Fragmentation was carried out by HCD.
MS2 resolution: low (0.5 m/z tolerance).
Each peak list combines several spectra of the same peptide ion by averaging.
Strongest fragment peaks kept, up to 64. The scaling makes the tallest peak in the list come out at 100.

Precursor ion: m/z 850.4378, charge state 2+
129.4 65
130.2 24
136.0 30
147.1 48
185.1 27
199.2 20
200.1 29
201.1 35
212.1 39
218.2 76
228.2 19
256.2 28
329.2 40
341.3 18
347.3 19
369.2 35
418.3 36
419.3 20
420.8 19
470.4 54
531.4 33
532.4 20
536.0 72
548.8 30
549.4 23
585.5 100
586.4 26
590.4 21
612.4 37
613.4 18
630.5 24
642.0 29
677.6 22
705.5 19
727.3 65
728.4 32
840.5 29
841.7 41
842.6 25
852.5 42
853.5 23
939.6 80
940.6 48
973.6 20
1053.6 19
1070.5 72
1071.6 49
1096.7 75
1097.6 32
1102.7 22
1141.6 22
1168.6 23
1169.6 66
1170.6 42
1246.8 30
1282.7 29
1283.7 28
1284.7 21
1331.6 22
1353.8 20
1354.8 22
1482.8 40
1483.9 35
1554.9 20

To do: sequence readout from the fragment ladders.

Neutral precursor mass: 1698.861 Da, from m/z 850.4378 at charge 2+.

y-ion ladder, read starting at the C-terminus, from H2O plus a proton (19.018):
y1 147.1: +128.1 = K/Q
y2 218.2: +71.1 = A
y3 347.3: +129.1 = E
y4 418.3: +71.0 = A
y5 531.4: +113.1 = L/I
y6 630.5: +99.1 = V
y? 973.6: +343.1 = residues not identified by this step
Last y -> MH+ (whole peptide): 726.3 = residues not identified by this step

Starting from a proton (1.007), the b series reads from the N-terminus:
b? 612.4: +611.4 = residues not identified by this step
b? 727.3: +114.9 = D
b? 840.5: +113.2 = L/I
b? 939.6: +99.1 = V
b? 1070.5: +130.9 = M
b? 1169.6: +99.1 = V
b? 1282.7: +113.1 = L/I
b? 1353.8: +71.1 = A
b? 1482.8: +129.0 = E
Last b ion to MH+ minus water: 199.1 = possibly A + K/Q (order not shown)

These steps get as far as [611.4 Da]DLVMVLAEA(K/Q), leaving the gaps open. Each L may be isoleucine.

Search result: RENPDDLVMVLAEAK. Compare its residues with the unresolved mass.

611.4: RENPD, 611.266 by calculation
Whole peptide: calculated 1698.861 Da, measured 1698.861.

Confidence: near certain
Fragment matches: 147.1 y1+, 218.2 y2+, 347.3 y3+, 418.3 y4+, 531.4 y5+, 630.5 y6+, 973.6 y9+, 612.4 b5+, 727.3 b6+, 840.5 b7+, 420.8 b7++, 939.6 b8+, 470.4 b8++, 1070.5 b9+, 1169.6 b10+, 585.5 b10++, 1282.7 b11+, 1353.8 b12+, 677.6 b12++, 1482.8 b13+, 200.1 y2-H2O+, 329.2 y3-H2O+, 1053.6 b9-NH3+, 536.0 b9++ or y10-H2O++, 642.0 b11++ or y12-H2O++, 841.7 parent-H2O++, 728.4 b6+ iso1, 940.6 b8+ iso1, 1071.6 b9+ iso1, 1170.6 b10+ iso1, 1354.8 b12+ iso1, 1483.9 b13+ iso1